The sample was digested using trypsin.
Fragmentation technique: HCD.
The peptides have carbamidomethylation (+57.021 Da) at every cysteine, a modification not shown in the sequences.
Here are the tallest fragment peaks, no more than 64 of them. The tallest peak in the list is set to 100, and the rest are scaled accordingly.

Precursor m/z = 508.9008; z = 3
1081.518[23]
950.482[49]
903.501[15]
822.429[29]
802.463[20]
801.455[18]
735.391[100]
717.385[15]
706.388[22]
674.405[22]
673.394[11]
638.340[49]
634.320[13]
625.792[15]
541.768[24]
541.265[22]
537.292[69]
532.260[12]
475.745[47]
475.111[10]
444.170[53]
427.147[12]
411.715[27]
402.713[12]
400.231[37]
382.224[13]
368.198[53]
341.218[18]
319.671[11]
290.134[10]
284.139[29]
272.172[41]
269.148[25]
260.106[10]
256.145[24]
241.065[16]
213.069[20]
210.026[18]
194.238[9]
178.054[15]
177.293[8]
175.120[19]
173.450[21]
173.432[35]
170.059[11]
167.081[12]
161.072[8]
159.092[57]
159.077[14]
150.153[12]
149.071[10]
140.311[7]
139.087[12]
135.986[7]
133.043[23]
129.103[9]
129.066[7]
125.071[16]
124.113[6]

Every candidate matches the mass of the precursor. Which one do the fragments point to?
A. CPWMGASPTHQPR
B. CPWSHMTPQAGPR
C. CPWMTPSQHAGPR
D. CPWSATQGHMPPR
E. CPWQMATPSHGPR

The peptide is CPWMGASPTHQPR (A). Count of matched b and y ions: 16 for A, 6 for B, 10 for C, 5 for D and 7 for E.

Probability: 99%
Identified fragments: 175.120 -> y1; 272.172 -> y2; 400.231 -> y3; 537.292 -> y4; 269.148 -> y4 2+; 638.340 -> y5; 319.671 -> y5 2+; 735.391 -> y6; 368.198 -> y6 2+; 822.429 -> y7; 411.715 -> y7 2+; 950.482 -> y9; 475.745 -> y9 2+; 1081.518 -> y10; 541.265 -> y10 2+; 444.170 -> b3; 717.385 -> y6-H2O; 402.713 -> y7-H2O 2+; 532.260 -> y10-H2O 2+; 625.792 -> y11-NH3 2+; 133.043 -> a1; 129.066 -> int. GA; 159.077 -> int. AS; 256.145 -> int. PW-CO; 260.106 -> int. MGA; 284.139 -> int. PW; 159.092 -> imm. W; 541.768 -> y10 2+ isotope